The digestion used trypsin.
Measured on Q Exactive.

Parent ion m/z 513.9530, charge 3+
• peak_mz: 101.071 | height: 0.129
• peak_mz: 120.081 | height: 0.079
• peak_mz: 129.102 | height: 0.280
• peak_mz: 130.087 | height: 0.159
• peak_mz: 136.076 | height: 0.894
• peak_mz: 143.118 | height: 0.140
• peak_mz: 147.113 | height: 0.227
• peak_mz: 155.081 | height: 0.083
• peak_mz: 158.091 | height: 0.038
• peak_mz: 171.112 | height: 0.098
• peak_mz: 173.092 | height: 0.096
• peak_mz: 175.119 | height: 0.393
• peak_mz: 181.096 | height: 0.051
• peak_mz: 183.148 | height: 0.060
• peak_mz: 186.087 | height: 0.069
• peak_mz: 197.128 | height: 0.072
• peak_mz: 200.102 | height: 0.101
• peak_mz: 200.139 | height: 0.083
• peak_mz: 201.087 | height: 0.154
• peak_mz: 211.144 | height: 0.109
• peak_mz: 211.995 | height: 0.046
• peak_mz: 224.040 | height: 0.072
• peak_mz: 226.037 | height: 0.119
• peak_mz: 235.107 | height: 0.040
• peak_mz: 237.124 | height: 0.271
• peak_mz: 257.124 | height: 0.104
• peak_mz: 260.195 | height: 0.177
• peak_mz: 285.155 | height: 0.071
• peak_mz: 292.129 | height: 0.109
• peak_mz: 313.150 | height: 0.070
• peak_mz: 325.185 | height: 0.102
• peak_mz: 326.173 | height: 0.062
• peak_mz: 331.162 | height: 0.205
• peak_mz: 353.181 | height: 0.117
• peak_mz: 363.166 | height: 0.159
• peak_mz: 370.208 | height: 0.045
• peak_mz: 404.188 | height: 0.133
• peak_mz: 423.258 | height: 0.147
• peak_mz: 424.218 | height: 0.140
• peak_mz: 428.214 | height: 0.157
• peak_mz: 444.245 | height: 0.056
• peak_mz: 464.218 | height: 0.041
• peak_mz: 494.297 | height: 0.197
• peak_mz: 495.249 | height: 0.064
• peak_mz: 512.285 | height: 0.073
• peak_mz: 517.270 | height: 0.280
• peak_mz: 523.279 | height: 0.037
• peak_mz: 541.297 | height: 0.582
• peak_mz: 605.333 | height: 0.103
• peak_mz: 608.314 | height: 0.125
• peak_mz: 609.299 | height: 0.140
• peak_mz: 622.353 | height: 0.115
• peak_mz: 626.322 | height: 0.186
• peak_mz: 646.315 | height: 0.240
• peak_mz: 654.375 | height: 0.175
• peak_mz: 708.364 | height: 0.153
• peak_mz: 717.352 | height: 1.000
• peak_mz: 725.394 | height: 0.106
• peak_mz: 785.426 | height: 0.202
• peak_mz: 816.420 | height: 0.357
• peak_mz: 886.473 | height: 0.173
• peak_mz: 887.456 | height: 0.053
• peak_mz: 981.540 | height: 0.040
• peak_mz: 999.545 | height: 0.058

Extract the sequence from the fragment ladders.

Precursor m/z 513.9530, charge 3+, neutral mass 1538.837 Da.

y ions in order from the C-terminus, measured from water plus a proton (19.018):
y1 147.113: +128.095 = K
y2 260.195: +113.082 = L/I
y3 423.258: +163.063 = Y
y4 494.297: +71.039 = A
y5 622.353: +128.056 = Q
y6 785.426: +163.073 = Y
y7 886.473: +101.047 = T
y8 999.545: +113.072 = L/I
Remainder from the last y ion to MH+: 540.30 = a gap that this step does not resolve

Take a proton (1.007) as the start and read the b series from the N-terminus:
b ion 331.162: +330.155 = a gap that this step does not resolve
b ion 428.214: +97.052 = P
b ion 541.297: +113.083 = L/I
b ion 654.375: +113.078 = L/I

Combined: <gap 330.155>PLLTYQAYLK. These steps give only the mass of each gap. Read L as L or I.

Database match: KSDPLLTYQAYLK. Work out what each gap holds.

KSD accounts for the 330.155 gap (calc. 330.154).
Its calculated mass is 1538.834 Da, and the precursor gives 1538.837.

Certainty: very high
Peaks accounted for: 136.08: imm. Y, 541.30: b5, 129.10: y1-H2O, 147.11: y1, 331.16: b3, 785.43: y6, 494.30: y4, 260.20: y2, 654.38: b6, 886.47: y7, 363.17: internal YQA, 130.09: y1-NH3, 428.21: b4, 423.26: y3, 101.07: imm. Q, 622.35: y5, 605.33: y5-NH3, 313.15: b3-H2O, 326.17: internal DPL, 999.55: y8, 981.54: y8-H2O, 523.28: b5-H2O